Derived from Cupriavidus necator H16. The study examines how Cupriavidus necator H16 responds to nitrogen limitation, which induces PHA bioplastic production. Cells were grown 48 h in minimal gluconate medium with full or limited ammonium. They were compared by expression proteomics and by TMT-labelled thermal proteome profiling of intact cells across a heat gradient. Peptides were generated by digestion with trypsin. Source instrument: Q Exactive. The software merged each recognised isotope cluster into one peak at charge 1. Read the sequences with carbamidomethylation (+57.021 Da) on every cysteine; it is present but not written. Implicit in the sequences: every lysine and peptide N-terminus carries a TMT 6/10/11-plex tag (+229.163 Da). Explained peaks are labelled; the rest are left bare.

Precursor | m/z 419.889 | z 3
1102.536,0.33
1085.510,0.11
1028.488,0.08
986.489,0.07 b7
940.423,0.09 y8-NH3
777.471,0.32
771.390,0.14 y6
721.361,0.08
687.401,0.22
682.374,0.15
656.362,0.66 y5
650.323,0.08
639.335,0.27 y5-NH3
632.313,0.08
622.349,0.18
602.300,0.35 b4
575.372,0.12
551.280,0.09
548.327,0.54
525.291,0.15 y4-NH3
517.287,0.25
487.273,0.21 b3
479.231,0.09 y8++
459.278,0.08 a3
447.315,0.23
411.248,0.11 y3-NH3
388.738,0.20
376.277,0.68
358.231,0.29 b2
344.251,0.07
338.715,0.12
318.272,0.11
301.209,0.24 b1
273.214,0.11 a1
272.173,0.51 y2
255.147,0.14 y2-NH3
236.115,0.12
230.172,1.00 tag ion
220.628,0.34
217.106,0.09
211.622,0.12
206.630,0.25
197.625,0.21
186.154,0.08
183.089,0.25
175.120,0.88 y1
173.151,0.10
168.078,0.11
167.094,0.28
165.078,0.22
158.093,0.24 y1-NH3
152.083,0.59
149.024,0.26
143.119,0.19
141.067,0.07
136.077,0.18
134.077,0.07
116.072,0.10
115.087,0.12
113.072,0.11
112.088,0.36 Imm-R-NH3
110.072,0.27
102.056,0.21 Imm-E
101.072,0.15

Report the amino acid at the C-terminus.
Arginine, i.e. R.

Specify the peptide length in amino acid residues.
Its length is 9 residues.

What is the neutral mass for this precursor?
1256.645 Da, where the mass equals 3 times (m/z − 1.00728).

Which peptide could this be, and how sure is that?
AGEDNNRPR
Confidence: confident, 99%
Close rivals: -